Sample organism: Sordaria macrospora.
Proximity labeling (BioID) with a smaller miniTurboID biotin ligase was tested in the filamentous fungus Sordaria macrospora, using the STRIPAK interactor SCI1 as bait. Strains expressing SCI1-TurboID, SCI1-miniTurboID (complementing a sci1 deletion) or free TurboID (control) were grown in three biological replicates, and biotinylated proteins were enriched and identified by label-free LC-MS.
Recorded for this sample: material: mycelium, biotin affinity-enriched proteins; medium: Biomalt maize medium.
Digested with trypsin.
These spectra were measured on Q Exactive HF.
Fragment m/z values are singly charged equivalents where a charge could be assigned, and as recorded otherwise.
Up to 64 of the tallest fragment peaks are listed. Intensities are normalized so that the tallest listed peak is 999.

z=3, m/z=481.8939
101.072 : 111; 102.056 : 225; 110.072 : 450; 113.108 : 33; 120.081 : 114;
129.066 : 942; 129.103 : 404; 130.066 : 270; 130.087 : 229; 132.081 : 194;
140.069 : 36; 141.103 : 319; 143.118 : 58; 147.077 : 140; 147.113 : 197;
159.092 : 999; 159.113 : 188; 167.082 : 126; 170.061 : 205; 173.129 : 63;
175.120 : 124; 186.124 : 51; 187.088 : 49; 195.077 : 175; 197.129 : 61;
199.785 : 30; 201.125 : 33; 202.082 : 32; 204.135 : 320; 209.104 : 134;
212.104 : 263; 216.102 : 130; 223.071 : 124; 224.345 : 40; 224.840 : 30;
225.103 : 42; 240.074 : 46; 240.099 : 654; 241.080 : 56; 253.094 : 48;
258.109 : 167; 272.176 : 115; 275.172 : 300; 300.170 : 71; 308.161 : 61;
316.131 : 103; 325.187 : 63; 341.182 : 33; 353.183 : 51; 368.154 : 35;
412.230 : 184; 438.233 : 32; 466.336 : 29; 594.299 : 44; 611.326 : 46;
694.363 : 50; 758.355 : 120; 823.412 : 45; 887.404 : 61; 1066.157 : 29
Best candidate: EQIWEM(+15.99)QAHAGK
Reliability: firm, 99%
Modified residues: oxidation on M6
Elemental formula: C62H94N18O20S
Explained intensity: 65%
Bonds covered: 8 of 11
Species: Sordaria macrospora
Precursor neutral mass: 1442.660 Da
Assignments: 101.07 is imm(Q), 102.06 is a1, 110.07 is imm(H), 129.07 is internal-AG, 129.10 is y1-H2O, 130.09 is y1-NH3, 147.11 is y1, 159.09 is imm(W), 186.12 is y2-H2O, 204.14 is y2, 209.10 is internal-AH, 240.10 is b2-H2O, 241.08 is b2-NH3, 258.11 is b2, 272.18 is internal-IW-CO, 275.17 is y3, 300.17 is internal-IW, 316.13 is internal-WE, 353.18 is b3-H2O, 412.23 is y4, 594.30 is y6-NH3, 611.33 is y6, 694.36 is y7-CH4SO, 758.36 is y7, 823.41 is y8-CH4SO, 887.40 is y8